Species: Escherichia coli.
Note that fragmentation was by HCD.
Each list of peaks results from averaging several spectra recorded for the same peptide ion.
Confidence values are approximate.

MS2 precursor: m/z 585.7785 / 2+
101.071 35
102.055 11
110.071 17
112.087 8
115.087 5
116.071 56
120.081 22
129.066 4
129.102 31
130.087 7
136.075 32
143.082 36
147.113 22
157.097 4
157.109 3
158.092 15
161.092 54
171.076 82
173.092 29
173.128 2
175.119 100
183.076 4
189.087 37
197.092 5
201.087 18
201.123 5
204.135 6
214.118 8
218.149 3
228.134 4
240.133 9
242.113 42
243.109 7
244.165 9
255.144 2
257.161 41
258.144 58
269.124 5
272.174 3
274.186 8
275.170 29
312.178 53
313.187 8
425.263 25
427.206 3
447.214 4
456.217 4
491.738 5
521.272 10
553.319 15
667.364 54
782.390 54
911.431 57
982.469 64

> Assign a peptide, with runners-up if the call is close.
{"STAEDNQIHR": 0.99}

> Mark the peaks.
imm Q = 101.071, imm E = 102.055, imm H = 110.071, imm R-NH3 = 112.087, y1-H2O = 157.109, y1-NH3 = 158.092, a2 = 161.092, b2-H2O = 171.076, int(TA) = 173.092, y1 = 175.119, int(AE-H2O) = 183.076, b2 = 189.087, int(AE) = 201.087, b3-H2O = 242.113, int(NQ) = 243.109, y2 = 312.178, y2 iso1 = 313.187, y3 = 425.263, y7-H2O²⁺ = 447.214, y7²⁺ = 456.217, y8²⁺ = 491.738, y4 = 553.319, y5 = 667.364, y6 = 782.390, y7 = 911.431, y8 = 982.469

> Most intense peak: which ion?
m/z 175.119 corresponds to y1, i.e. the last residue (R), charge 1+.

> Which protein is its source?
Glycolate oxidase subunit GlcE (glcE, P52073), residues 289 to 298.